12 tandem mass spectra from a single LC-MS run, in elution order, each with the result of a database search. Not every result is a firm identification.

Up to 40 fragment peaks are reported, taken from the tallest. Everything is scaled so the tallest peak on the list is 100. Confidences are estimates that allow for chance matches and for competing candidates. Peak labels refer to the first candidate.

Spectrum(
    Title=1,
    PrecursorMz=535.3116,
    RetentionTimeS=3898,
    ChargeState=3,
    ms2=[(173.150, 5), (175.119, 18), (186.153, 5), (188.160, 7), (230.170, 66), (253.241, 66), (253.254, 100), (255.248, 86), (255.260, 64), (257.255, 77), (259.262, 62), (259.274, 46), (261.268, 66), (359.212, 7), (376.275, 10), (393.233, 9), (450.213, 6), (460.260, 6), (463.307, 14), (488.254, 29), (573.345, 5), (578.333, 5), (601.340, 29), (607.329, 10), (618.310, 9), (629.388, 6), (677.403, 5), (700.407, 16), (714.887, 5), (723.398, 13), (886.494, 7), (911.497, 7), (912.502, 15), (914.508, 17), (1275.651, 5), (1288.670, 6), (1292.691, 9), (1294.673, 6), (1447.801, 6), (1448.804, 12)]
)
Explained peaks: -
Ranking: no confident match

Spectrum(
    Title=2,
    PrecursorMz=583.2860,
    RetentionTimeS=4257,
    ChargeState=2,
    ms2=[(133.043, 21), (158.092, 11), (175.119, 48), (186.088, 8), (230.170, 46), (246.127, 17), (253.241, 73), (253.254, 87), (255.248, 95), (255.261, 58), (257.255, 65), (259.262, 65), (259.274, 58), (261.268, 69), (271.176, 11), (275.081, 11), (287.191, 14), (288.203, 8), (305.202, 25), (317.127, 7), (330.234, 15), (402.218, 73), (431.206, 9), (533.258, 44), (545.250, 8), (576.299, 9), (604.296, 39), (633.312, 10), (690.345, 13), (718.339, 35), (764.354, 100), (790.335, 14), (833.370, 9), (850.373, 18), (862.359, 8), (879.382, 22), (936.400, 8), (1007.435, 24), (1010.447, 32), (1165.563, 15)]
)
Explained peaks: 175.119 (y1); 288.203 (y2); 633.312 (y5); 764.354 (y6); 879.382 (y7); 287.191 (b1); 402.218 (b2); 533.258 (b3); 604.296 (b4); 718.339 (b5); 158.092 (y1-NH3); 271.176 (y2-NH3); 431.206 (y3-NH3); 545.250 (y4-NH3); 862.359 (y7-NH3); 576.299 (a4); 690.345 (a5); 1165.563 (precursor); 317.127 (int MAN); 133.043 (imm. C(cam)); 230.170 (cleaved tag)
Ranking: {"(+229.16)-GN(+0.98)MANC(+57.02)IR": "99%"}
Bond coverage: 7 of 7 | Order not fixed by the main ion series: none

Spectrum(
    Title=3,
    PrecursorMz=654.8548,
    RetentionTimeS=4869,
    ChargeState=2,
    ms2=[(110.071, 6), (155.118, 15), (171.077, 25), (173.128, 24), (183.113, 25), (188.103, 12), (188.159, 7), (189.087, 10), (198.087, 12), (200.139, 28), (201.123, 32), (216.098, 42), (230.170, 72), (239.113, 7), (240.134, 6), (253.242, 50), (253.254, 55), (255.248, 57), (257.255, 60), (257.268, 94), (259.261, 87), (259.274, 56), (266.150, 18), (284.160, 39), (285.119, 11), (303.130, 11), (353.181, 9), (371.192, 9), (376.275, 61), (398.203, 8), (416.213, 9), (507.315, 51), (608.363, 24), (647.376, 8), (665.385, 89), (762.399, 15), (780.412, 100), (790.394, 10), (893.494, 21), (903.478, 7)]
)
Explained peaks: 376.275 (y1); 507.315 (y2); 608.363 (y3); 665.385 (y4); 780.412 (y5); 893.494 (y6); 201.123 (b2); 416.213 (b4); 647.376 (y4-H2O); 762.399 (y5-H2O); 183.113 (b2-H2O); 284.160 (b3-H2O); 398.203 (b4-H2O); 173.128 (a2); 285.119 (int STN-H2O); 303.130 (int STN); 230.170 (cleaved tag)
Ranking: {"LSTNIDGTMK(+229.16)": "99%"}
Bond coverage: 7 of 9 | Order not fixed by the main ion series: L1-S2, T3-N4

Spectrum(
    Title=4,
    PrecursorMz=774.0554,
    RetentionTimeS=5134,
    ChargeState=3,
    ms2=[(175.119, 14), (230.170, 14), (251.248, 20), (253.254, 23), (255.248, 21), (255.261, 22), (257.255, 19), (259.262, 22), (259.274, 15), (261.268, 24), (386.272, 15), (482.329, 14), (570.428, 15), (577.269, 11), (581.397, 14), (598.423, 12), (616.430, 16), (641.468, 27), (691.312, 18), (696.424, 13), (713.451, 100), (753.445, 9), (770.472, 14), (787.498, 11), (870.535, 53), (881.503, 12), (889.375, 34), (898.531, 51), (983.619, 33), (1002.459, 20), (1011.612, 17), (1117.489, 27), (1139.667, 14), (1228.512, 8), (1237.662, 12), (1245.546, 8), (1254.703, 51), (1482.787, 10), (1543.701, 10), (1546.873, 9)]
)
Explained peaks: 175.119 (y1); 577.269 (y5); 691.312 (y6); 386.272 (b1); 598.423 (b3); 713.451 (b4); 770.472 (b5); 898.531 (b6); 1011.612 (b7); 1139.667 (b8); 1254.703 (b9); 889.375 (y8-CH4SO); 1002.459 (y9-CH4SO); 1117.489 (y10-CH4SO); 1245.546 (y11-CH4SO); 1543.701 (y14-CH4SO); 482.329 (b2-NH3); 581.397 (b3-NH3); 696.424 (b4-NH3); 753.445 (b5-NH3); 881.503 (b6-NH3); 570.428 (a3); 870.535 (a6); 983.619 (a7); 230.170 (cleaved tag)
Ranking: {"(+229.16)-RIVN(+0.98)GQLQDIDM(+15.99)NSNSNR": "98%"}
Bond coverage: 11 of 17 | Order not fixed by the main ion series: I2-V3, I10-M12, S14-N17

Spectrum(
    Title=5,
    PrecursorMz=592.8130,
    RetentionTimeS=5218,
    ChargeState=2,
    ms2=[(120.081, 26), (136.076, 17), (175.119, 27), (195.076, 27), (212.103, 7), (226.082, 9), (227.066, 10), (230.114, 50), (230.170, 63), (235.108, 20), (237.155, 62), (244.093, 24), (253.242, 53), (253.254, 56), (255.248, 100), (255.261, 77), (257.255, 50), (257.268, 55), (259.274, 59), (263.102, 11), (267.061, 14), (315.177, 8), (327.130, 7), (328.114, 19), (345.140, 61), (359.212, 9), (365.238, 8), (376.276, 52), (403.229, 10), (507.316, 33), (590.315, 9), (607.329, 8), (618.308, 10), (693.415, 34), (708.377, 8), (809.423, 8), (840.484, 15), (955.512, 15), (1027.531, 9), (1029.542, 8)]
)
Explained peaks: 376.276 (y1); 507.316 (y2); 693.415 (y4); 840.484 (y5); 955.512 (y6); 230.114 (b2); 345.140 (b3); 212.103 (b2-H2O); 327.130 (b3-H2O); 328.114 (b3-NH3); 120.081 (imm. F); 230.170 (cleaved tag)
Ranking: {"TQDFVSMK(+229.16)": "99%"}
Bond coverage: 5 of 7 | Order not fixed by the main ion series: T1-Q2, V5-S6

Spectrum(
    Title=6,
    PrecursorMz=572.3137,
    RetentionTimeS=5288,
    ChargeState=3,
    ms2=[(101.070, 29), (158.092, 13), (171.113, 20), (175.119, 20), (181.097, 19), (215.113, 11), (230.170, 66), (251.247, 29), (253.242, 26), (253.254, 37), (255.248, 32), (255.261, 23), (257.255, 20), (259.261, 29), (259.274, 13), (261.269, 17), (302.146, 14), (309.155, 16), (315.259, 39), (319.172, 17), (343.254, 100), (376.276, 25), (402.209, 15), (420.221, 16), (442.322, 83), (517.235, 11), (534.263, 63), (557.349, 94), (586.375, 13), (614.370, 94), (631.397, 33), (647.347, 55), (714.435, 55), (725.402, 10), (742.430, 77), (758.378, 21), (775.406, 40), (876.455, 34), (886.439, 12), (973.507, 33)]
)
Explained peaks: 175.119 (y1); 319.172 (y3); 420.221 (y4); 534.263 (y5); 647.347 (y6); 775.406 (y7); 876.455 (y8); 973.507 (y9); 343.254 (b1); 442.322 (b2); 557.349 (b3); 614.370 (b4); 742.430 (b5); 158.092 (y1-NH3); 215.113 (y2-NH3); 302.146 (y3-NH3); 402.209 (y4-H2O); 517.235 (y5-NH3); 758.378 (y7-NH3); 725.402 (b5-NH3); 315.259 (a1); 586.375 (a4); 714.435 (a5); 101.070 (imm. Q); 230.170 (cleaved tag)
Ranking: {"(+229.16)-IVN(+0.98)GQPTQINTSGR": "99%"}
Bond coverage: 12 of 13 | Order not fixed by the main ion series: S12-G13

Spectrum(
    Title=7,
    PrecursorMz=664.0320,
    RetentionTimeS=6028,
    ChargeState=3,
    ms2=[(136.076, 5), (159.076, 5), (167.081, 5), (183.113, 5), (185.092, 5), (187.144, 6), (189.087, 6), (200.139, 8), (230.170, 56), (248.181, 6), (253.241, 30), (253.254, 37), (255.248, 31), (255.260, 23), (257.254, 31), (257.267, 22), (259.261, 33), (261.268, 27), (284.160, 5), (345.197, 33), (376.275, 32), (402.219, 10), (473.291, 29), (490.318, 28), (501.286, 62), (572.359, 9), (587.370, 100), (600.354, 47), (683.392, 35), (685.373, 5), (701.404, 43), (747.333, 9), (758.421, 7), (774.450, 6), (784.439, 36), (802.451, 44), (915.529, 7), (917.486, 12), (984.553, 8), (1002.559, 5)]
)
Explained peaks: 376.275 (y1); 490.318 (y2); 587.370 (y3); 917.486 (y6); 345.197 (b1); 402.219 (b2); 501.286 (b3); 600.354 (b4); 701.404 (b5); 802.451 (b6); 915.529 (b7); 1002.559 (b8); 685.373 (y4-NH3); 683.392 (b5-H2O); 784.439 (b6-H2O); 984.553 (b8-H2O); 473.291 (a3); 572.359 (a4); 774.450 (a6); 159.076 (int SA); 230.170 (cleaved tag)
Ranking: {"(+229.16)-N(+0.98)GVVTTISANTN(+0.98)PNK(+229.16)": "99%"}
Bond coverage: 12 of 14 | Order not fixed by the main ion series: N10-N12

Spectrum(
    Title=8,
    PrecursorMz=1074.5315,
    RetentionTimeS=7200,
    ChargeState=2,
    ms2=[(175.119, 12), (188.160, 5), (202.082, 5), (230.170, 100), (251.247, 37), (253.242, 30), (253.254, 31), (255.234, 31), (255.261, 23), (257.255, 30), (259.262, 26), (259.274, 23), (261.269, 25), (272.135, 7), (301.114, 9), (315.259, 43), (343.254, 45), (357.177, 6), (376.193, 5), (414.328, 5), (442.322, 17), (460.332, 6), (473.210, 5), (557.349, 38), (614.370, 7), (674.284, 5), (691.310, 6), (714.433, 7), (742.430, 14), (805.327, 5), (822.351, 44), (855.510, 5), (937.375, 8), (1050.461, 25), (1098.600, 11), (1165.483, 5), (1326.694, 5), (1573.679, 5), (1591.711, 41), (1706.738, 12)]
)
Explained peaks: 175.119 (y1); 376.193 (y3); 691.310 (y6); 822.351 (y7); 937.375 (y8); 1050.461 (y9); 1165.483 (y10); 1591.711 (y14); 1706.738 (y15); 343.254 (b1); 442.322 (b2); 557.349 (b3); 614.370 (b4); 742.430 (b5); 855.510 (b6); 1098.600 (b8); 272.135 (y2-NH3); 473.210 (y4-NH3); 674.284 (y6-NH3); 805.327 (y7-NH3); 315.259 (a1); 414.328 (a2); 714.433 (a5); 202.082 (int NS); 301.114 (int N(+0.98)GQ); 357.177 (int LQD); 230.170 (cleaved tag)
Ranking: {"(+229.16)-IVN(+0.98)GQLQDIDMNSNSNR": "99%"}
Bond coverage: 13 of 16 | Order not fixed by the main ion series: N12-N14, S15-N16

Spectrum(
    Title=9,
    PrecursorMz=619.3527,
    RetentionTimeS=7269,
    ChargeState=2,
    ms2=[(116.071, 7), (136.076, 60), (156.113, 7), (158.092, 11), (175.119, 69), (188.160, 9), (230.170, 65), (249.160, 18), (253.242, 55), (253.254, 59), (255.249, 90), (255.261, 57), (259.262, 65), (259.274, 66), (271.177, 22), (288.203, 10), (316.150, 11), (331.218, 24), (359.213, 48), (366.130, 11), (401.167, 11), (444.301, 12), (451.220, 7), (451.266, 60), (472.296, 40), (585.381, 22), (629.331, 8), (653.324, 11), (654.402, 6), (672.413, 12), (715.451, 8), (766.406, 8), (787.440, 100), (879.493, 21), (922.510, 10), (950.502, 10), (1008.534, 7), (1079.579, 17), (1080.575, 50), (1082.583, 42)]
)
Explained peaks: 175.119 (y1); 288.203 (y2); 451.266 (y3); 653.324 (y5); 766.406 (y6); 879.493 (y7); 359.213 (b1); 472.296 (b2); 585.381 (b3); 672.413 (b4); 787.440 (b5); 950.502 (b6); 158.092 (y1-NH3); 271.177 (y2-NH3); 654.402 (b4-H2O); 331.218 (a1); 444.301 (a2); 922.510 (a6); 316.150 (int LSD); 366.130 (int SDY); 136.076 (imm. Y); 230.170 (cleaved tag)
Ranking: {"(+229.16)-EILSDYIR": "99%"}
Bond coverage: 7 of 7 | Termini: one end was not made by the enzyme | Order not fixed by the main ion series: none

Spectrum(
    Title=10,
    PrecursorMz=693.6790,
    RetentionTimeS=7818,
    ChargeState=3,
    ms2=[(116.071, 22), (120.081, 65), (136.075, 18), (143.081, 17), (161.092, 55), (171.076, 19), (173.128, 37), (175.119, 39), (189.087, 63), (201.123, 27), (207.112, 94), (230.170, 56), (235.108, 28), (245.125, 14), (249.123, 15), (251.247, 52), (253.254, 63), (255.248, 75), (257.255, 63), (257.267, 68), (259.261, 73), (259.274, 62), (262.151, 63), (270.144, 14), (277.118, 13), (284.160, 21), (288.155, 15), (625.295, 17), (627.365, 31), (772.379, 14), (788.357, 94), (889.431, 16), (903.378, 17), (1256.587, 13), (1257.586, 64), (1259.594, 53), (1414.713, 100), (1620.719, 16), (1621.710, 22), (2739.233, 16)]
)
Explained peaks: 175.119 (y1); 262.151 (y2); 625.295 (y5); 788.357 (y6); 903.378 (y7); 1414.713 (y10); 772.379 (y11++); 889.431 (y13++); 189.087 (b2); 245.125 (y2-NH3); 171.076 (b2-H2O); 284.160 (b3-H2O); 161.092 (a2); 270.144 (int SIS-H2O); 288.155 (int SIS); 627.365 (int PGK(+229.16)D); 120.081 (imm. F); 136.075 (imm. Y); 230.170 (cleaved tag)
Ranking: {"TSISFEPGK(+229.16)DYSFESR": "99%"}
Bond coverage: 9 of 15 | Order not fixed by the main ion series: T1-S2, S4-F5, P7-K9, S12-E14

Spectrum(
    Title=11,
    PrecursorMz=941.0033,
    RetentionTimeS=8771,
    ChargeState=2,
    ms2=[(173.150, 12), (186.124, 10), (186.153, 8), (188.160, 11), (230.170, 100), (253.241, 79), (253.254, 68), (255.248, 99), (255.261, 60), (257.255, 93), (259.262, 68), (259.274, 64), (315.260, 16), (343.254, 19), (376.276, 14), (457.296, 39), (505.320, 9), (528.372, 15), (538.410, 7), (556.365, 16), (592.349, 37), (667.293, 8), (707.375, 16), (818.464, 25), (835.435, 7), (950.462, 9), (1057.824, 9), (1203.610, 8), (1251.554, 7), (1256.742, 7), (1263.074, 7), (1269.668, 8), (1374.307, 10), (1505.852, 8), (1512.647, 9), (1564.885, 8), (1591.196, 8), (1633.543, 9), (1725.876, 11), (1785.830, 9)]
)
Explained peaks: 376.276 (y1); 505.320 (y2); 592.349 (y3); 707.375 (y4); 835.435 (y5); 950.462 (y6); 343.254 (b1); 457.296 (b2); 556.365 (b3); 818.464 (b5); 315.260 (a1); 528.372 (a3); 230.170 (cleaved tag)
Ranking: {"(+229.16)-LNVFDIDQN(+0.98)SEK(+229.16)": "99%"}
Bond coverage: 10 of 11 | Order not fixed by the main ion series: F4-D5

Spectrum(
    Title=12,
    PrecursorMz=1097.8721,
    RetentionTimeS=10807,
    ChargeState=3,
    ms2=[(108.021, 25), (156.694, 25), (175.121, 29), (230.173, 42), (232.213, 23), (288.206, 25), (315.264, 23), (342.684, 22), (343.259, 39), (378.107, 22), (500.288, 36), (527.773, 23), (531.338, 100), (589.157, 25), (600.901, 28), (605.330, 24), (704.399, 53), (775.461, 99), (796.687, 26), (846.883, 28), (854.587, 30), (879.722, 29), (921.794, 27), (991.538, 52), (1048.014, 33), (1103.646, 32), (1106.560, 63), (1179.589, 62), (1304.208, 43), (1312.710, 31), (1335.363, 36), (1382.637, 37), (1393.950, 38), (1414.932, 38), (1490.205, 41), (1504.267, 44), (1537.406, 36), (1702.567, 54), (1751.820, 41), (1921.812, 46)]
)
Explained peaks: 175.121 (y1); 288.206 (y2); 605.330 (y5); 704.399 (y6); 1179.589 (y11); 343.259 (b1); 531.338 (b3); 775.461 (b5); 991.538 (b7); 1106.560 (b8); 1382.637 (b10); 500.288 (y4-H2O); 315.264 (a1); 230.173 (cleaved tag)
Ranking: {"(+229.16)-ISTPFTDDM(+15.99)EIFIDNQGTSTEVSTELR": "90%"}
Bond coverage: 11 of 26 | Order not fixed by the main ion series: S2-T3, P4-F5, T6-D7, M9-E10, I11-Q16, G17-E21, S23-E25

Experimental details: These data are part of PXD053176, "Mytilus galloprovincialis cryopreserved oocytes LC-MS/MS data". The material is from Mytilus galloprovincialis. The study tests how two cryoprotectants, dimethyl sulfoxide and ethylene glycol, affect Mediterranean mussel oocytes, either alone with flash freezing or followed by monitored slow freezing, against seawater controls. Oocytes from four females were split into five treatments. The 20 samples were TMT-labelled and pooled, so each run holds a mix of conditions. Protein digestion was performed with trypsin. The measurements were made on LTQ Orbitrap Elite.